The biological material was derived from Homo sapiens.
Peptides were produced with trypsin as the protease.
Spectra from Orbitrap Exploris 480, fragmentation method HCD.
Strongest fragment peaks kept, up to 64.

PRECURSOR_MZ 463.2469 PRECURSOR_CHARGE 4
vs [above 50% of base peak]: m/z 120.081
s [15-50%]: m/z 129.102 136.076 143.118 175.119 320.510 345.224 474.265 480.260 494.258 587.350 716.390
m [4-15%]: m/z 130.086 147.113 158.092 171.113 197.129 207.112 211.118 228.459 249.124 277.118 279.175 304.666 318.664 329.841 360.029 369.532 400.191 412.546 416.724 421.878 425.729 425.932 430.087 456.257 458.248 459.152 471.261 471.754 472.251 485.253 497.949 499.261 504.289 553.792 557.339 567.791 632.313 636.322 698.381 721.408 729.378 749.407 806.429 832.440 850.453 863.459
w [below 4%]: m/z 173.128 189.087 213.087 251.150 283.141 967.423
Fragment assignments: {"175.119": "y1+ +R", "345.224": "y3+ +GL", "474.265": "y4+ +E", "587.350": "y5+ +L", "716.390": "y6+ +E", "863.459": "y7+ +F", "400.191": "b3+ +DRQ", "499.261": "b4+ +V", "636.322": "b5+ +H", "318.664": "b5++", "749.407": "b6+ +L", "850.453": "b7+ +T", "425.729": "b7++", "494.258": "b8++ +H", "329.841": "b8+++", "567.791": "b9++ +F", "632.313": "b10++ +E", "421.878": "b10+++", "158.092": "y1-NH3+", "456.257": "y4-H2O+", "698.381": "y6-H2O+", "832.440": "b7-H2O+", "416.724": "b7-H2O++", "485.253": "b8-H2O++", "721.408": "a6+", "143.118": "GL-CO internal", "171.113": "GL internal", "249.124": "FE-CO internal", "251.150": "HL internal", "277.118": "FE internal", "120.081": "F immonium"}
ID: DRQVHLTHFELEGLR [almost certain]
Modified residues: none
Chemical formula: C81H128N26O24
Monoisotopic mass: 1848.9595 Da
Mass error: -0.5 ppm
Species: Homo sapiens